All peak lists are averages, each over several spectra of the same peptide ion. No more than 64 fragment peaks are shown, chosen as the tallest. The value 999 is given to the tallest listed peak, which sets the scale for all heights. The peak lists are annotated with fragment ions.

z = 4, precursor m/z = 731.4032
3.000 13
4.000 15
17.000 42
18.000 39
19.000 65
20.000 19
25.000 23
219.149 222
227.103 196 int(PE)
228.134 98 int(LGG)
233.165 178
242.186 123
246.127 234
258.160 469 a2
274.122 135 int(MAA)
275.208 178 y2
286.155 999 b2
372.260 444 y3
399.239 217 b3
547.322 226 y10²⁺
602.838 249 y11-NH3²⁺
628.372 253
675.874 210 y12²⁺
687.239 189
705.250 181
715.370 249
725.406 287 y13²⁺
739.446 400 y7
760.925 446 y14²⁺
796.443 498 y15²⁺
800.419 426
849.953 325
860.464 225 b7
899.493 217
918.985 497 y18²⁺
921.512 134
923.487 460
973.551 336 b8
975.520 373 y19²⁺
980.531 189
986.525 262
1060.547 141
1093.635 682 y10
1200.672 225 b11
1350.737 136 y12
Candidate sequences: {"VWIFKGEILGGMAAVEQPEKPAAQPKK": "99%"}
Modified residues: none
Cleavages seen: 14 of 26
Protein's organism: Escherichia coli
Order taken from the database: V1-W2, F4-E7, E16-Q17, P18-K20, P21-Q24

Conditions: The sample was obtained from Escherichia coli. Fragment ions were generated by HCD.